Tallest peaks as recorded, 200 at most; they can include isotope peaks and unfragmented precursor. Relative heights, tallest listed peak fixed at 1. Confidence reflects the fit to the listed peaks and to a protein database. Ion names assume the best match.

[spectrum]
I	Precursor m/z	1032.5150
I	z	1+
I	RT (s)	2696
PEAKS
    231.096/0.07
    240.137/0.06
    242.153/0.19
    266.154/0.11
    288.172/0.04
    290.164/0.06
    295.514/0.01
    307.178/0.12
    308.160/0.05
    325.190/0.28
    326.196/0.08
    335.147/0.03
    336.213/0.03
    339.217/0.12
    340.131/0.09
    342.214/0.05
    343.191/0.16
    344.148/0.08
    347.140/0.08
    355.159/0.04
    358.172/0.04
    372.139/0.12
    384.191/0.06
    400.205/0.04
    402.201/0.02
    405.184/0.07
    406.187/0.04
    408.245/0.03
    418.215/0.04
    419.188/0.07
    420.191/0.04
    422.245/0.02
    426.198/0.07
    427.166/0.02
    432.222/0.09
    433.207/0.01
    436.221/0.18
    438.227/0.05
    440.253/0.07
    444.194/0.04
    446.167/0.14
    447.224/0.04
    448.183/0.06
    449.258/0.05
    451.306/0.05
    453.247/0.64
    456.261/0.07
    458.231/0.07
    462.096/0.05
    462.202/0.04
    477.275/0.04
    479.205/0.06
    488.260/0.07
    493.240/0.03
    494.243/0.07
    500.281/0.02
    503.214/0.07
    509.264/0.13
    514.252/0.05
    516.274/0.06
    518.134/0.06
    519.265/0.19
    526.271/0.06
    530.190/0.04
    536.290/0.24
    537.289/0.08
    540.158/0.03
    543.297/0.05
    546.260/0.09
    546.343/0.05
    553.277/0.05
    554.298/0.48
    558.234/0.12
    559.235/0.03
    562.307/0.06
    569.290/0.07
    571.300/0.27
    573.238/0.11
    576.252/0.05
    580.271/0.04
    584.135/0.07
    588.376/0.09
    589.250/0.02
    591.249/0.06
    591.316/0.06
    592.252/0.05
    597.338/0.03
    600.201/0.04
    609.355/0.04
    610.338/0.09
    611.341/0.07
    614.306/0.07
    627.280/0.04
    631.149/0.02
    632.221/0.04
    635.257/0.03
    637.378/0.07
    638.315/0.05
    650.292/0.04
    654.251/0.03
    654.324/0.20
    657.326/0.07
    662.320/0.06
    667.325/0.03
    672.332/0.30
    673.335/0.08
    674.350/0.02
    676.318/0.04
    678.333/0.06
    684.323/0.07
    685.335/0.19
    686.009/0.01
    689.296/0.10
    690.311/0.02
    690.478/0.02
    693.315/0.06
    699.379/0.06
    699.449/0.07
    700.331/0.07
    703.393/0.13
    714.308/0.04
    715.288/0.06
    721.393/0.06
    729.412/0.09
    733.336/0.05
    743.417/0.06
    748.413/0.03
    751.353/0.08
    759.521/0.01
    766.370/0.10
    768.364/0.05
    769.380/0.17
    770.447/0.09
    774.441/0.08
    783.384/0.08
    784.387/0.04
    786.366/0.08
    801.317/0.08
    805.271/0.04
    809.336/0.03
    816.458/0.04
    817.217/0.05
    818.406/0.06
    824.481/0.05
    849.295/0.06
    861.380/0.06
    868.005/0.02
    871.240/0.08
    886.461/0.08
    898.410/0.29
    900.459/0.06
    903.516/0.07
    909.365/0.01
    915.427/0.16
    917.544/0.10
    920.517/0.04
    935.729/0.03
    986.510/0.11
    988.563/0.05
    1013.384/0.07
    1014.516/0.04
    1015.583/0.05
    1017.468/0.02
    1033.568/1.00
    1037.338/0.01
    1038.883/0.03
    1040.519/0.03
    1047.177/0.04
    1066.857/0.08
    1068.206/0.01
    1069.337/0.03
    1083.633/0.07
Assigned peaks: 479.205 y4; 580.271 y5 +T; 325.190 b3 +NPI; 453.247 b4 +Q; 554.298 b5 +T; 685.335 b6 +M; 786.366 b7 +T; 915.427 b8 +E; 690.311 y6-H2O; 900.459 y8-H2O; 436.221 b4-NH3; 536.290 b5-H2O; 667.325 b6-H2O; 768.364 b7-H2O; 769.380 b7-NH3; 898.410 b8-NH3; 1014.516 parent-H2O; 440.253 int PIQT; 462.202 int QTMT; 571.300 int PIQTM; 672.332 int PIQTMT; 326.196 b3 iso1; 537.289 b5-H2O iso1; 673.335 int PIQTMT iso1; 674.350 int PIQTMT iso2
Rank 1: NPIQTMTEV (99%)
Calculated monoisotopic mass: 1031.4957 Da
Species: Homo sapiens

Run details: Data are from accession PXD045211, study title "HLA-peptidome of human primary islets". Source organism: Homo sapiens. The sample: material: pancreatic islets; clinical group: non-diabetic donor; treatment: none (untreated); extract: HLA class I-bound peptides (W6/32 immunoprecipitation). Keep in mind that nobody digested this sample with a protease before measuring it. Mass spectrometer used: timsTOF SCP.